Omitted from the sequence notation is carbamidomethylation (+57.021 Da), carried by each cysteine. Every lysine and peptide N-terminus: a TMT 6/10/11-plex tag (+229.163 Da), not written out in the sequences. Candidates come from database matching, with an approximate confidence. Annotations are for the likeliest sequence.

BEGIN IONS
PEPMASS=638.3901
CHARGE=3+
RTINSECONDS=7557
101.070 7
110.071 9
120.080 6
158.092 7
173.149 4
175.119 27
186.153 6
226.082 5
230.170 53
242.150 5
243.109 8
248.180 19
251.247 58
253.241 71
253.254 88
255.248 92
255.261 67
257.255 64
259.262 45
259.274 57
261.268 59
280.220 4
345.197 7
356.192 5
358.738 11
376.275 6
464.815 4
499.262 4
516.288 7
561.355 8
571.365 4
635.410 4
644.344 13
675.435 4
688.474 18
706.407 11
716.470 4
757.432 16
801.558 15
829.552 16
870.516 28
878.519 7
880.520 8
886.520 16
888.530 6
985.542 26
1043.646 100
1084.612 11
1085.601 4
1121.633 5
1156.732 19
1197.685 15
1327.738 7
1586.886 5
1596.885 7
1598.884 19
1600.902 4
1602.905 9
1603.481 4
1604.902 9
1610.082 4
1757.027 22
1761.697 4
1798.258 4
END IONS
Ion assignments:
101.070,imm. Q
158.092,y1-NH3
175.119,y1
230.170,intact tag
356.192,int LQN
358.738,b2++
464.815,b4++
499.262,y4-NH3
516.288,y4
635.410,b7++
644.344,y5
688.474,a2
716.470,b2
757.432,y6
801.558,a3
829.552,b3
870.516,y7
985.542,y8
1043.646,b5
1084.612,y9
1156.732,b6
1197.685,y10
Proposed peptide: KELVDILQNQVR
Match confidence: 99%
Not ruled out: none found
PTMs: only the fixed ones
Bond coverage: 8 of 11
Species: Mytilus galloprovincialis
Peptide ends: one end was not made by the enzyme
Order not fixed by the main ion series: K1-E2, N9-V11

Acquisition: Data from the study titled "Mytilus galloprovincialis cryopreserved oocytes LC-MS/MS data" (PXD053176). The specimen is from Mytilus galloprovincialis. Sample conditions: material: oocytes; multiplexed conditions: seawater control, DMSO 1.5 M, ethylene glycol 1.5 M, each cryoprotectant with flash freezing or monitored slow freezing; fraction: 7. The enzyme used for digestion was trypsin. Mass spectrometer: LTQ Orbitrap Elite.